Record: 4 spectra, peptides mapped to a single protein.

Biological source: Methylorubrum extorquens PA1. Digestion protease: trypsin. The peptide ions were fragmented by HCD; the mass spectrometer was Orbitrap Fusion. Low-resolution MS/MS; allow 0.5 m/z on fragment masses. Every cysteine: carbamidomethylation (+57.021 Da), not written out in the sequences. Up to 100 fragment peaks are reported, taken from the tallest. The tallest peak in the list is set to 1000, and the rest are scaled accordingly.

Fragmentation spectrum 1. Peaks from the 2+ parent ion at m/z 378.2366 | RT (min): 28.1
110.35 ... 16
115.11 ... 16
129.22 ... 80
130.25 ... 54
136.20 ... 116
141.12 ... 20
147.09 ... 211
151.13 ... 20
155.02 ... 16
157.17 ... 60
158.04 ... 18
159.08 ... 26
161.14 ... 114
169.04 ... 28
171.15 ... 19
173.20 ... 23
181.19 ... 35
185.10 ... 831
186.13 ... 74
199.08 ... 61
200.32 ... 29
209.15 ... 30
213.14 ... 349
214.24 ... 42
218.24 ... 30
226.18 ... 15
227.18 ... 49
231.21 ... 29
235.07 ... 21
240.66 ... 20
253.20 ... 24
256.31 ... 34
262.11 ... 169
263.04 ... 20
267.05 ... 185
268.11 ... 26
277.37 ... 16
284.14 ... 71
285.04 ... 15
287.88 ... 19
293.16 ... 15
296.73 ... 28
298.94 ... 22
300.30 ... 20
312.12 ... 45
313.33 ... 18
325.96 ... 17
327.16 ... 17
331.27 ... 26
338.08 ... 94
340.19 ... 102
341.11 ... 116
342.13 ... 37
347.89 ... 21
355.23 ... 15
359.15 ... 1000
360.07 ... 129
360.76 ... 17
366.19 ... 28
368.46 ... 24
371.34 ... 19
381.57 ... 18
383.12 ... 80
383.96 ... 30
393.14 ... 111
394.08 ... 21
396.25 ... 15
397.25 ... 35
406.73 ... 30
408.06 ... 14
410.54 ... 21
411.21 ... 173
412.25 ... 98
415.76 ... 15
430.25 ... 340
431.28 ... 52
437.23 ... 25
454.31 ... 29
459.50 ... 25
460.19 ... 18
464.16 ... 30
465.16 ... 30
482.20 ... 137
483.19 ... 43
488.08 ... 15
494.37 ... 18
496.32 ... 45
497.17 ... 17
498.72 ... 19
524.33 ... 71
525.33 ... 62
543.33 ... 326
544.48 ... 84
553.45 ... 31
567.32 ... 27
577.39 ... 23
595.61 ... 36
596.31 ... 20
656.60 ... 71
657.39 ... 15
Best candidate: VLIAPDK, probability 99%
Assignments: y1 at 147.09 | a2 at 185.10 | b2 at 213.14 | y2 at 262.11 | y3-H2O at 341.11 | y3 at 359.15 | y3 isotope at 360.07 | b4 at 397.25 | y4 at 430.25 | y4 isotope at 431.28 | y5 at 543.33 | y5 isotope at 544.48

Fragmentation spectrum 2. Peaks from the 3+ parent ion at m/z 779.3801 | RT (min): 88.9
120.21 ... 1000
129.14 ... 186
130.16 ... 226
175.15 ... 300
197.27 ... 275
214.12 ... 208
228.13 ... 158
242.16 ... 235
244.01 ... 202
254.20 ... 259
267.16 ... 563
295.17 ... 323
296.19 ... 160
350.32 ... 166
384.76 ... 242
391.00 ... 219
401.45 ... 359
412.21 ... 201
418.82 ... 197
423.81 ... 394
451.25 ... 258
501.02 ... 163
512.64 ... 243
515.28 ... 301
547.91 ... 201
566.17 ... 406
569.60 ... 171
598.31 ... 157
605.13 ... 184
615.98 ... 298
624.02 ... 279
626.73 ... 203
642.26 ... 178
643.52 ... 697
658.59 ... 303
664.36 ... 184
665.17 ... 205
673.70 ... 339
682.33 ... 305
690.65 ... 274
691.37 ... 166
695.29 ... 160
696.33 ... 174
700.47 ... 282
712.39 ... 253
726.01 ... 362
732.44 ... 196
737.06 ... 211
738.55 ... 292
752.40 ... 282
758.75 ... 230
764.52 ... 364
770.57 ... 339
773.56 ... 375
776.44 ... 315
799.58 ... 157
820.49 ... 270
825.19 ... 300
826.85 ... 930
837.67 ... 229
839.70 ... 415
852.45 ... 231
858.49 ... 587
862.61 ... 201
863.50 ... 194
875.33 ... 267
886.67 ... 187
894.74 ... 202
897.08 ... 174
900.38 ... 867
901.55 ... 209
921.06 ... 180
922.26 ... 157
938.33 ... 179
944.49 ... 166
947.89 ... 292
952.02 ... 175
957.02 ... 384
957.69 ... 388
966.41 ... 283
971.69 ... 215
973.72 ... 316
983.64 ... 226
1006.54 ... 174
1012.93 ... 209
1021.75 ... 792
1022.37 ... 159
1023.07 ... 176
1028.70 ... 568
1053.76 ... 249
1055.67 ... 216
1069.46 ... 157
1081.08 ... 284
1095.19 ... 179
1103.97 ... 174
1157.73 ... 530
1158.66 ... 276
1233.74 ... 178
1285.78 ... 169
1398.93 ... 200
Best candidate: FFENFGPVLKEGIYEDFER, probability 99%
Assignments: imm. F at 120.21 | y1 at 175.15 | a2 at 267.16 | b2 at 295.17 | y3 at 451.25 | y4 at 566.17 | y10^2 at 643.52 | y5 at 695.29 | prec-H2O^3 at 773.56 | y14^2 at 826.85 | b7 at 839.70 | y6 at 858.49 | y15^2 at 900.38 | y16^2 at 957.02 | y7 at 971.69 | y17^2 at 1021.75 | y8 at 1028.70 | y18^2 at 1095.19 | y9 at 1157.73 | y9 isotope at 1158.66 | y10 at 1285.78 | y11 at 1398.93

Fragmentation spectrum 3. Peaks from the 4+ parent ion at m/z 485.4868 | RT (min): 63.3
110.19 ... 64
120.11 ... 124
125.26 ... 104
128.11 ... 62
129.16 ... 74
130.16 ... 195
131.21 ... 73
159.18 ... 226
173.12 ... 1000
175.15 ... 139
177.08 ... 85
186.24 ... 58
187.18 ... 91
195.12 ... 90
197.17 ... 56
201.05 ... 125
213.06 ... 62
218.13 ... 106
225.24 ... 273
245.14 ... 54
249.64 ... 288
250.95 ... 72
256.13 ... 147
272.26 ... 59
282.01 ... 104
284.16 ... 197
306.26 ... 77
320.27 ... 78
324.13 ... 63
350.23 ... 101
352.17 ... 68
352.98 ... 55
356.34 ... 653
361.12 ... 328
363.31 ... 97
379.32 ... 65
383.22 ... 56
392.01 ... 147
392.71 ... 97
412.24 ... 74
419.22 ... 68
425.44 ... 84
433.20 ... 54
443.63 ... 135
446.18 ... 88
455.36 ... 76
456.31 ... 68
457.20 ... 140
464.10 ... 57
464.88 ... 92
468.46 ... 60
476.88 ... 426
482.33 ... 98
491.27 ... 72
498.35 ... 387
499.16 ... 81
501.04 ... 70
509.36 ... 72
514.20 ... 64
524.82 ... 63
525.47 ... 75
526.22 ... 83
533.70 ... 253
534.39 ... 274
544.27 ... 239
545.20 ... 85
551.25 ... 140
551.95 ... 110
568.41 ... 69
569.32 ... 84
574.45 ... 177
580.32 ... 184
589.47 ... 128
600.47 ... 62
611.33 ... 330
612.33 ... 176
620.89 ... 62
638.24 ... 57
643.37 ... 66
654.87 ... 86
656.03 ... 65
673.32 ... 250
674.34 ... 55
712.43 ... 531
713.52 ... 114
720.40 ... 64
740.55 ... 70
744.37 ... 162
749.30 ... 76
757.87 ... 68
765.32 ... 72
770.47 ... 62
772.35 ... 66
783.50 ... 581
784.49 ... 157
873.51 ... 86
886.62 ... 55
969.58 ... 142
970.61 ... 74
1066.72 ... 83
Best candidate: TVSHGFDEPWATLHWR, probability 99%
Assignments: imm. H at 110.19 | imm. F at 120.11 | imm. W at 159.18 | a2 at 173.12 | y1 at 175.15 | b2 at 201.05 | y3^2 at 249.64 | y8^3 at 356.34 | y2 at 361.12 | b9-H2O^2 at 476.88 | b5 at 482.33 | y3 at 498.35 | y3 isotope at 499.16 | y8^2 at 533.70 | y4 at 611.33 | y4 isotope at 612.33 | y5 at 712.43 | y5 isotope at 713.52 | b7 at 744.37 | y12^2 at 757.87 | y6 at 783.50 | y6 isotope at 784.49 | b8 at 873.51 | y7 at 969.58 | y8 at 1066.72

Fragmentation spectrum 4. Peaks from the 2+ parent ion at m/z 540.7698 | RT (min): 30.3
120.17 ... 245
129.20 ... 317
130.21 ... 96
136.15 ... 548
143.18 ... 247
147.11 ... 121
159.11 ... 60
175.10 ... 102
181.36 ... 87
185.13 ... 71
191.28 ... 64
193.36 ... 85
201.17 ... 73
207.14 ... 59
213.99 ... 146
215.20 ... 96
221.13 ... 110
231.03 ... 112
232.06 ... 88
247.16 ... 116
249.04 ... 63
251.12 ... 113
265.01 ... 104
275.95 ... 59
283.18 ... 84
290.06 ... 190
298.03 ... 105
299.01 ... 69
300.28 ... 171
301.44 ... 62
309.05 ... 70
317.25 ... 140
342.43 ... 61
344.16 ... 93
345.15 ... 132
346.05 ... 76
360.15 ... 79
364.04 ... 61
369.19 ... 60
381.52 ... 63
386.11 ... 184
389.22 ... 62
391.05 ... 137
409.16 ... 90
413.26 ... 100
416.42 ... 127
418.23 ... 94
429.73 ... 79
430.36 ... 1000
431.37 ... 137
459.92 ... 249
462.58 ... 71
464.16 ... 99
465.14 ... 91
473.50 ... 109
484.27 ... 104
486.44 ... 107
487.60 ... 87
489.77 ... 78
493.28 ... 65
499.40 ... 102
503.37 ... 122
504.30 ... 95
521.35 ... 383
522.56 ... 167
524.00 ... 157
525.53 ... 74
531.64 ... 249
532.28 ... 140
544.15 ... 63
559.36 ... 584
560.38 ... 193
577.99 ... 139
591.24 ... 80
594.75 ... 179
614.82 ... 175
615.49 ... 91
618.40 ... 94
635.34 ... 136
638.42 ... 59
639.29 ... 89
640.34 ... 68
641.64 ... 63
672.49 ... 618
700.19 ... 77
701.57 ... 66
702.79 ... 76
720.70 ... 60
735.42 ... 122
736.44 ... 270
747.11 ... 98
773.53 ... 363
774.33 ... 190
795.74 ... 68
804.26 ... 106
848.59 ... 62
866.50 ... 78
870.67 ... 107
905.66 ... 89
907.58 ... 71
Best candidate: GSYTLEPASR, probability 98%
Assignments: imm. Y at 136.15 | y1 at 175.10 | b4 at 409.16 | y4 at 430.36 | y4 isotope at 431.37 | y5 at 559.36 | y5 isotope at 560.38 | y6 at 672.49 | y7 at 773.53 | y7 isotope at 774.33

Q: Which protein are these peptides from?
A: Chaperone protein HtpG (htpG, A9W1H7).

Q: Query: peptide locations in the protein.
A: VLIAPDK (65-71), GSYTLEPASR (163-172), TVSHGFDEPWATLHWR (248-263), FFENFGPVLKEGIYEDFER (371-389).

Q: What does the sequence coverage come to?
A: The covered part amounts to 52 of 626 residues (8%).